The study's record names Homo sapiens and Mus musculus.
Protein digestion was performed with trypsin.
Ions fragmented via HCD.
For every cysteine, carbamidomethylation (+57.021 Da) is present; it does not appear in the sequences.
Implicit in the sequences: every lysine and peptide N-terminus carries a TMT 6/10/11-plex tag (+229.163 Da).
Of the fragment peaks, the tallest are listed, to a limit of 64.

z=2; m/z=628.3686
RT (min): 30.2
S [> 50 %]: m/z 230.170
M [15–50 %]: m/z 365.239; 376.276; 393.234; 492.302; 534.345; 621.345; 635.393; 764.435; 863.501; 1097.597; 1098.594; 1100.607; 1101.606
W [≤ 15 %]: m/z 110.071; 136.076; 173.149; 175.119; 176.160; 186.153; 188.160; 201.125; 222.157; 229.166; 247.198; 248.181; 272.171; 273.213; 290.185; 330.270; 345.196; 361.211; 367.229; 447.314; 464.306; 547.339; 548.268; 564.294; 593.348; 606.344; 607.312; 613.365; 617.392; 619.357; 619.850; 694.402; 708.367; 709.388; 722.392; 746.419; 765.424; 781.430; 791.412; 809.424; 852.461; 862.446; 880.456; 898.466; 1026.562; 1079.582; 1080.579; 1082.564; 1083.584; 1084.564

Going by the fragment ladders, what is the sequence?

The precursor ion (m/z 628.3686, charge 2+) has a neutral mass of 1254.723 Da.

y ions read from the C-terminal end; the starting point is water plus a proton (19.018):
y1 376.276: +357.258 = K(+229.16)
y2 447.314: +71.038 = A
y3 534.345: +87.031 = S
y4 635.393: +101.048 = T
y5 764.435: +129.042 = E
y6 863.501: +99.066 = V
How far from the last y ion to MH+? 392.23 = Y with the terminal +229.16

Reading from the N-terminal end, the b series starts at a proton (1.007):
b1 393.234: +392.227 = Y with the terminal +229.16
b2 492.302: +99.068 = V
b3 621.345: +129.043 = E
b4 722.392: +101.047 = T
b5 809.424: +87.032 = S
b6 880.456: +71.032 = A
From the last b ion up to MH+ less water: 357.26 = K(+229.16)

Answer: the peptide is YVETSAK, with calculated mass 1254.723 Da.

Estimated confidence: 99%
Peak annotations:
mz,ion
376.276,y1
447.314,y2
534.345,y3
635.393,y4
764.435,y5
863.501,y6
393.234,b1
492.302,b2
621.345,b3
722.392,b4
809.424,b5
880.456,b6
746.419,y5-H2O
791.412,b5-H2O
862.446,b6-H2O
365.239,a1
464.306,a2
593.348,a3
694.402,a4
781.430,a5
852.461,a6
619.357,prec-H2O 2+
619.850,prec-NH3 2+
136.076,immonium Y
230.170,tag ion